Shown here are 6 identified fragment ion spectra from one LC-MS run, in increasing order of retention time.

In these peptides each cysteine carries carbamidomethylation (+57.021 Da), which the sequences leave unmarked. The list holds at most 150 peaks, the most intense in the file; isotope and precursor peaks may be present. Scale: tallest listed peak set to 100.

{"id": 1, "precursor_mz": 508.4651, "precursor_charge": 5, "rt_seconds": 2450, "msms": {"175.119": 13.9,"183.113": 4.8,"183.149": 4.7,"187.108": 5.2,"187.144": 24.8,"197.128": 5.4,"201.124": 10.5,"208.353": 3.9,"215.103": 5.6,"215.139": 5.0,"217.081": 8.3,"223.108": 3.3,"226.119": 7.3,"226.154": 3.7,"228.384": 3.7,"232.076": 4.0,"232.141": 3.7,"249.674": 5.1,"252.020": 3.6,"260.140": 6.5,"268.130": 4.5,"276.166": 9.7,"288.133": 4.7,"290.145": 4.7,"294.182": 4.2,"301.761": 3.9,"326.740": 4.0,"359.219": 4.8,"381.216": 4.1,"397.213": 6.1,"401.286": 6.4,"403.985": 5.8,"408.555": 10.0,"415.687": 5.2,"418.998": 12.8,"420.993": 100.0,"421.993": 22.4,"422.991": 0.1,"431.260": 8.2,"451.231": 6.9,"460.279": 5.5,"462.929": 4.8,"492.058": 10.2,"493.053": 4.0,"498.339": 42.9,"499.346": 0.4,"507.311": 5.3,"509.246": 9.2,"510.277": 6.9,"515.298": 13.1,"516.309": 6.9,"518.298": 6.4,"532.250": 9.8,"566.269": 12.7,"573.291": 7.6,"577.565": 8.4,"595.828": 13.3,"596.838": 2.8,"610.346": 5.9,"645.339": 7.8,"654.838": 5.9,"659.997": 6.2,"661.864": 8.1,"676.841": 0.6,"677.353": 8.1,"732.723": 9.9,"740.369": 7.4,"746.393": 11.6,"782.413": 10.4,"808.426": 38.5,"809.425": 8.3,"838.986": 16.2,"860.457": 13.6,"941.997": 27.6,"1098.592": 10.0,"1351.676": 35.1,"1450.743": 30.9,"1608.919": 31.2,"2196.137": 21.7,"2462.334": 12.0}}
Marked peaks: y1 = 175.12; a2 = 187.11; b2 = 215.10; y2 = 290.15; y11^3+ = 451.23; y4 = 516.31; y13^2+ = 782.41; y15^2+ = 860.46; y16^2+ = 942.00; y11 = 1351.68; y12 = 1450.74
Proposed peptide: VDEPSKYGVIVHDRDTPNLIDR
P(correct): 90%
Modifications: none
Matched intensity: 19%
Observed mass: 2537.289 Da

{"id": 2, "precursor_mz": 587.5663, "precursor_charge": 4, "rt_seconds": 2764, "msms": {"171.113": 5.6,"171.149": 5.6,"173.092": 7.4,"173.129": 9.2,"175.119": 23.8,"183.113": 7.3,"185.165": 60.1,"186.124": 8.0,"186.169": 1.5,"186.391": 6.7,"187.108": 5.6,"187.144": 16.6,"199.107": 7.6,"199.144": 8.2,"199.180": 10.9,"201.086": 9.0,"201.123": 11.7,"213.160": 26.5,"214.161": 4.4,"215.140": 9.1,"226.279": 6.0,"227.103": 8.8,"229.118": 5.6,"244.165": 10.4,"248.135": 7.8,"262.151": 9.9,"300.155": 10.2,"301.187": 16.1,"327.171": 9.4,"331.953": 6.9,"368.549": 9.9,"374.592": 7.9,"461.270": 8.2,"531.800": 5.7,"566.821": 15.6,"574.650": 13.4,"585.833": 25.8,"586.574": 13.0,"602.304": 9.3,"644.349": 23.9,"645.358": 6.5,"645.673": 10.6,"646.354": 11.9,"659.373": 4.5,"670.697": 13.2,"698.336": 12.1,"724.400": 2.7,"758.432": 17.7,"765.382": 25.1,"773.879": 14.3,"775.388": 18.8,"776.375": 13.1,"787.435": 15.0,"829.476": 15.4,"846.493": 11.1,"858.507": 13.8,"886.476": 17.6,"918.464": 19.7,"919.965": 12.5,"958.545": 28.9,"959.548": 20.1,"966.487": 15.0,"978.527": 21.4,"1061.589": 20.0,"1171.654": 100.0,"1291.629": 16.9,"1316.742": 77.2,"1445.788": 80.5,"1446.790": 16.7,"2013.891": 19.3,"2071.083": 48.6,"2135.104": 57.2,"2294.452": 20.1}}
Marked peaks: y1 = 175.12; a2 = 185.17; y3-H2O^2+ = 186.12; a2 13C = 186.17; b2 = 213.16; b2 13C = 214.16; internal-VAE = 300.16; y10^2+ = 566.82; y17^3+ = 645.67; y14^2+ = 787.44; y16-CH4SO^2+ = 886.48; y16^2+ = 918.46; y9 = 1061.59; y12 = 1316.74; y13 = 1445.79; y13 13C = 1446.79; y19-CH4SO = 2071.08; y19 = 2135.10
Proposed peptide: LVAEVDM[+15.9949]KEALASGQFRPLTR
P(correct): 90%
Modifications: oxidation on M7
Matched intensity: 41%
Observed mass: 2346.236 Da

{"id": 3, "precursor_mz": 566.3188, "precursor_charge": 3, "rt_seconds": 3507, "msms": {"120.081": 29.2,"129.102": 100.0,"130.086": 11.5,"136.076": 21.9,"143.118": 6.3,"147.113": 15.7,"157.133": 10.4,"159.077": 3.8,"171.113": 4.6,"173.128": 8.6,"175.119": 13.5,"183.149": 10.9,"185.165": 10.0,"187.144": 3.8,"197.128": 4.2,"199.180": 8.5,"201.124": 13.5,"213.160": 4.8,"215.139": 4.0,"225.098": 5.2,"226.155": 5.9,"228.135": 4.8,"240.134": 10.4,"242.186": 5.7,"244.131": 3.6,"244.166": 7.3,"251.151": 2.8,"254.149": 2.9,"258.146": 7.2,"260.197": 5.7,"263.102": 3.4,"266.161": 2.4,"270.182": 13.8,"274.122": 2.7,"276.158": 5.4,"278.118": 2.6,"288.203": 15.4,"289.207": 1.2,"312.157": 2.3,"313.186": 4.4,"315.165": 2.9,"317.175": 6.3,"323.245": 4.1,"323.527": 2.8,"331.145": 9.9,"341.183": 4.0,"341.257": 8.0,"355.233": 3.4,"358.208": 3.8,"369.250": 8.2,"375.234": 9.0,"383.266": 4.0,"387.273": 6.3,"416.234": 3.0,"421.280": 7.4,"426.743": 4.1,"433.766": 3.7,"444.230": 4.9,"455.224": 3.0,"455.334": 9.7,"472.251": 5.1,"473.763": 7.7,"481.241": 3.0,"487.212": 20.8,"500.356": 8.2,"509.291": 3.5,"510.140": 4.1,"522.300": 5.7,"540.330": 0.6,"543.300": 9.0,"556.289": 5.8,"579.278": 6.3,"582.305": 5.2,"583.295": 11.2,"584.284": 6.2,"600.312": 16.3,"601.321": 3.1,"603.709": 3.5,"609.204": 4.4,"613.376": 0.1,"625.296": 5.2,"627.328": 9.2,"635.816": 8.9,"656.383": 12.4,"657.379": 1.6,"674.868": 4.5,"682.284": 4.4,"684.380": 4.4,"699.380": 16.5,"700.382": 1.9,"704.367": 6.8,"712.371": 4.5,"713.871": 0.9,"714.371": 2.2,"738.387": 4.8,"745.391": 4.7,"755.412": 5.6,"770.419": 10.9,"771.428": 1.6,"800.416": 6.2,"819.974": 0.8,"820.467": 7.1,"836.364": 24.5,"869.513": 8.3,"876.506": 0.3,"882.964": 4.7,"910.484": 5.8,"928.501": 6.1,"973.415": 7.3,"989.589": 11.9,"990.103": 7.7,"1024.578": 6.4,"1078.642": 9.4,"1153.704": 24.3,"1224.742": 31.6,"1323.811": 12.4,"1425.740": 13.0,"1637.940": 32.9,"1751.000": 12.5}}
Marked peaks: y1-H2O = 129.10; y1-NH3 = 130.09; y1 = 147.11; a2 = 185.17; b2 = 213.16; y2-H2O = 226.16; y2 = 244.17; y3-NH3 = 341.18; y3 = 358.21; y4-NH3 = 455.22; y4 = 472.25; b5 = 543.30; y5 = 600.31; b6 = 656.38; y6 = 699.38; y6 13C = 700.38; y7 = 770.42; y7 13C = 771.43; y9-H2O = 910.48; y9 = 928.50
Proposed peptide: VLICGIIGTAVQNNPK
P(correct): 99%
Modifications: only the fixed ones
Matched intensity: 26%
Observed mass: 1695.935 Da

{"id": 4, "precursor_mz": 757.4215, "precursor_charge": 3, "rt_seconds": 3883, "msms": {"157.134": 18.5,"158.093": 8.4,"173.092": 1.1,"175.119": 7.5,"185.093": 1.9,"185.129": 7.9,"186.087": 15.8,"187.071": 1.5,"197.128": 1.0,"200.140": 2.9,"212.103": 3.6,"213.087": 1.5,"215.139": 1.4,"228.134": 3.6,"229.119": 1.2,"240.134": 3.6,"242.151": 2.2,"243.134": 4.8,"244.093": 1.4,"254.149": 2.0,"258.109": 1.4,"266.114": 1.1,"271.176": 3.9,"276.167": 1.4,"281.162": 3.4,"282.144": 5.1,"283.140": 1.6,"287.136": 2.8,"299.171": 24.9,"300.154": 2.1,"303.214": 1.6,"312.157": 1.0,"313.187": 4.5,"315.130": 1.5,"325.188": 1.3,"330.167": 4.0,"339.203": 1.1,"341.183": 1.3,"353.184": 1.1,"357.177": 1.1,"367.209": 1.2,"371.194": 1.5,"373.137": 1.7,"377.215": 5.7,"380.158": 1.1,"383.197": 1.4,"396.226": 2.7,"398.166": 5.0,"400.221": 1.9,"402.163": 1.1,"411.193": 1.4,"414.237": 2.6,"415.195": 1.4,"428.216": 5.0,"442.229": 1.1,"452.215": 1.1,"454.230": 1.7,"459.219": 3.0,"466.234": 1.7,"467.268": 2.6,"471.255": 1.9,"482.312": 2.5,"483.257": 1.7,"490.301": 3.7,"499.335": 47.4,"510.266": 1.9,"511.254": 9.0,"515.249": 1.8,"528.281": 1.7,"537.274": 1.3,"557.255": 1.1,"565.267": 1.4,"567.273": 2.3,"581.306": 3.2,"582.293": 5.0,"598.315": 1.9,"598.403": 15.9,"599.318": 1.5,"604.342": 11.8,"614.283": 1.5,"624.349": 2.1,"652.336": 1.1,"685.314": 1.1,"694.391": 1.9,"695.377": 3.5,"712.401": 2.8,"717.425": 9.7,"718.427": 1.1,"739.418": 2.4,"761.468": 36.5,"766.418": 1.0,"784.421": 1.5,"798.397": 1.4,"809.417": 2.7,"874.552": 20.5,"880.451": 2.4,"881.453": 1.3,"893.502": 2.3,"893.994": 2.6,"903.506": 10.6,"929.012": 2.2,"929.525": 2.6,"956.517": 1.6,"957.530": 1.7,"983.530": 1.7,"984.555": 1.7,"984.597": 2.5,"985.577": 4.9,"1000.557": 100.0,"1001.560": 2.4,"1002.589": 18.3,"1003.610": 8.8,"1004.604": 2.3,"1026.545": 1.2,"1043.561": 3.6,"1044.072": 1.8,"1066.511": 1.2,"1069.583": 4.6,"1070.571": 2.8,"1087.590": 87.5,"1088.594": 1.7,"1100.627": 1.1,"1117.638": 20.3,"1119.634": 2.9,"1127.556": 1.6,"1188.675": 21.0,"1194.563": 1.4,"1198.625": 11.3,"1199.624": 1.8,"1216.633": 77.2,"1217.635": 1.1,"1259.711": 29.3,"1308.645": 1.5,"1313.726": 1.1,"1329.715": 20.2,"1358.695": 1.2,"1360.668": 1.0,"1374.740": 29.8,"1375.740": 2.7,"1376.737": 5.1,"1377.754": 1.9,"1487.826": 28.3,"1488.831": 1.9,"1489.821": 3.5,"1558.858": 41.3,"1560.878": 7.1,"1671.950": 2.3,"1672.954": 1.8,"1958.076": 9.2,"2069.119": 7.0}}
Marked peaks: a2 = 157.13; y1-NH3 = 158.09; internal-TA = 173.09; y1 = 175.12; b2 = 185.13; internal-DA = 187.07; internal-VP = 197.13; internal-NI-CO = 200.14; internal-NI = 228.13; internal-LD = 229.12; internal-IQ = 242.15; internal-DQ = 244.09; internal-DAA = 258.11; internal-TAN = 287.14; internal-ALD = 300.15; y2 = 303.21; b3 = 313.19; internal-ADQ = 315.13; internal-DQL = 357.18; internal-ALDA = 371.19; internal-DAAD = 373.14; b4-H2O = 396.23; internal-TANI = 400.22; b4 = 414.24; internal-QTAN = 415.20; y4-NH3 = 482.31; y4 = 499.34; b6-H2O = 581.31; b6-NH3 = 582.29; y5 = 598.40; b7-H2O = 694.39; b7-NH3 = 695.38; b7 = 712.40; y6 = 761.47; b8-NH3 = 766.42; y7 = 874.55; y16^2+ = 893.50; y17^2+ = 929.01; y8-NH3 = 985.58; y19^2+ = 1043.56; y19^2+ 13C = 1044.07; y9 = 1117.64; y10 = 1188.68; y11 = 1259.71; y12 = 1374.74; y12 13C = 1375.74; y13 = 1487.83; y13 13C = 1488.83; y14 = 1558.86; y15 = 1671.95; y15 13C = 1672.95; y18 = 1958.08; y19-NH3 = 2069.12
Proposed peptide: AIQTANIALDAADQLYVPVKR
P(correct): 99%
Modifications: none
Matched intensity: 43%
Observed mass: 2269.243 Da
Probably mixed in: NALESPWLNITTR/2 at m/z 757.90, with b2 = 186.09; y2 = 276.17; b3 = 299.17; y3 = 377.22; b4 = 428.22; y4 = 490.30; b5 = 515.25; y5 = 604.34; y6 = 717.43; y7 = 903.51; y8 = 1000.56; y9 = 1087.59; y10 = 1216.63; y11 = 1329.72

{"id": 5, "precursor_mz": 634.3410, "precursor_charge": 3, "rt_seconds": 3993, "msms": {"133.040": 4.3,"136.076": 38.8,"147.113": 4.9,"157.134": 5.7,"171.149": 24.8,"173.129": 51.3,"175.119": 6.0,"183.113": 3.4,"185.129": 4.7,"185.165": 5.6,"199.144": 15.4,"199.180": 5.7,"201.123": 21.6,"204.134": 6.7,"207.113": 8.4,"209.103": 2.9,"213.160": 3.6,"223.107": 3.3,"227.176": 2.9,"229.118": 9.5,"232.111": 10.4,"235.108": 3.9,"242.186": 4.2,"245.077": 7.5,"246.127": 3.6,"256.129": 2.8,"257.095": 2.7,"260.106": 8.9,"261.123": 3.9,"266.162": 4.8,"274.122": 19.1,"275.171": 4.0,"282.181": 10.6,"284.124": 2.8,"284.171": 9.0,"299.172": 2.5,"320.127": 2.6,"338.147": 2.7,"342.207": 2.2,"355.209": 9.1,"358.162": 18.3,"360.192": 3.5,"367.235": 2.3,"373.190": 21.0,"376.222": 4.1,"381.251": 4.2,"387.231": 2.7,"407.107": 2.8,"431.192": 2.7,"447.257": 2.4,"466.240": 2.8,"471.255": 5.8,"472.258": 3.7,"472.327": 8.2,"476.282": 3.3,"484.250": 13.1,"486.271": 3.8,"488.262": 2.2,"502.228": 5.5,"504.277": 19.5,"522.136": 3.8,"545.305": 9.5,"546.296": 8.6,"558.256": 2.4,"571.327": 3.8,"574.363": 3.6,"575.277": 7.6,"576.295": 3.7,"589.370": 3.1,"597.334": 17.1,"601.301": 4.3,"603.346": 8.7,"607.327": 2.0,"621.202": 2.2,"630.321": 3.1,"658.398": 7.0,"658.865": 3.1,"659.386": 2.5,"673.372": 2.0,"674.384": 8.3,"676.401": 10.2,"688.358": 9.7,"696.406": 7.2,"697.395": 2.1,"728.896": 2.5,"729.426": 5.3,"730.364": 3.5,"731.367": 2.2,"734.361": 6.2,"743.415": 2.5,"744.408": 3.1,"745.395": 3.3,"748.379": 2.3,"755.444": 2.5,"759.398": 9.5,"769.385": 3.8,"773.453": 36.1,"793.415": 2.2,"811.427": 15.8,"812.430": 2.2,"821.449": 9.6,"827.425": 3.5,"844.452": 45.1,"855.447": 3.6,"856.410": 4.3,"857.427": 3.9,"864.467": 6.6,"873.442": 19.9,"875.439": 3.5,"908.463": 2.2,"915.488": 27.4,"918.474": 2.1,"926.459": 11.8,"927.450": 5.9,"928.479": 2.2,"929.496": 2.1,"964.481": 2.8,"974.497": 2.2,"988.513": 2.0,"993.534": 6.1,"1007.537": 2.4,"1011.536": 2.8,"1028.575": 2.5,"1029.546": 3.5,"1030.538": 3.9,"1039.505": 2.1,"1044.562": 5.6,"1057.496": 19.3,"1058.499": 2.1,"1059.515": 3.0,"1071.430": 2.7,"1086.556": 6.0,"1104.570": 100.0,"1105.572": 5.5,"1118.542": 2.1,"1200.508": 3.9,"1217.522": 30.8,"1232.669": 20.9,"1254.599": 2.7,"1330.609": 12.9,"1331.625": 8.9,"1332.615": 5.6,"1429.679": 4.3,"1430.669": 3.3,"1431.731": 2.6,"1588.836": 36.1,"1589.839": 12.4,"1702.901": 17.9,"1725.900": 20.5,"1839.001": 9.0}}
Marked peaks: y1 = 147.11; b5 = 545.31; y5-NH3 = 558.26; y5 = 575.28; b12^2+ = 607.33; y6 = 688.36; b7 = 729.43; y7 = 759.40; b8-NH3 = 827.43; b8 = 844.45; y8-NH3 = 856.41; y8 = 873.44; b9 = 915.49; b10 = 1028.58
Proposed peptide: TRTSVLADALNAINNAEK
P(correct): 90%
Modifications: none
Matched intensity: 12%
Observed mass: 1900.001 Da
Probably mixed in: VVLCVLCMDDVIEAHK/3 at m/z 634.32, with b2 = 199.14; y2 = 284.17; y3 = 355.21; b4 = 472.26; y4 = 484.25; b5 = 571.33; y5 = 597.33; y6 = 696.41; y7 = 811.43; y8 = 926.46; y9 = 1057.50; y10 = 1217.52; y11 = 1330.61; y12 = 1429.68

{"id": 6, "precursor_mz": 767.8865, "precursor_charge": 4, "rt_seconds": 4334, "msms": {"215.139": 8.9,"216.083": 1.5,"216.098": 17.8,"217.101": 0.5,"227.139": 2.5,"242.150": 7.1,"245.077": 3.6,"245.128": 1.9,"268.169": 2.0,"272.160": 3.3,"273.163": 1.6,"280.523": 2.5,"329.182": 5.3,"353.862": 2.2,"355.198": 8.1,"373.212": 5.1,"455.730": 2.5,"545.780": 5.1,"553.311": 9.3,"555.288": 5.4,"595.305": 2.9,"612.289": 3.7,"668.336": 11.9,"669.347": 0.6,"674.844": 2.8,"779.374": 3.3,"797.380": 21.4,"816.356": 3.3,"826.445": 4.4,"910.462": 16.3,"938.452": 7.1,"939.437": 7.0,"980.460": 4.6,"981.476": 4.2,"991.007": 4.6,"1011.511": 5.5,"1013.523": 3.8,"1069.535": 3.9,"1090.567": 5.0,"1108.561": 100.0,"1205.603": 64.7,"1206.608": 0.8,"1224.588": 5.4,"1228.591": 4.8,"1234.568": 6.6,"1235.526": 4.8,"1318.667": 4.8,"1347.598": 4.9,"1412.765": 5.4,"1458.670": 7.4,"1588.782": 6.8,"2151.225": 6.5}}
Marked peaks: internal-LT = 215.14; internal-IQ = 242.15; internal-DE = 245.08; b3 = 272.16; b4-H2O = 355.20; b4 = 373.21; y7^2+ = 455.73; y9-H2O^2+ = 545.78; y4 = 553.31; y10^2+ = 612.29; y5 = 668.34; y6-H2O = 779.37; y6 = 797.38; y7 = 910.46; y8 = 1011.51; y9-H2O = 1090.57; y9 = 1108.56
Proposed peptide: SALTIQLIQSHFVDEYDPTIEDSYRK
P(correct): 90%
Modifications: none
Matched intensity: 51%
Observed mass: 3067.517 Da
Probably mixed in: SQLPGIVEDYLDGK/2 at m/z 767.39, with b2 = 216.10; b3 = 329.18; y5 = 595.31; y8 = 938.45; y11 = 1205.60

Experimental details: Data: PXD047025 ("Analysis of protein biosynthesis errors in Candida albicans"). Organism(s): Candida albicans. Sample details: strain: T0; genotype: wild type; material: cells; medium: YPD; time: exponential phase (OD 1.0-1.5). The protease used was trypsin. MS/MS acquired on Q Exactive.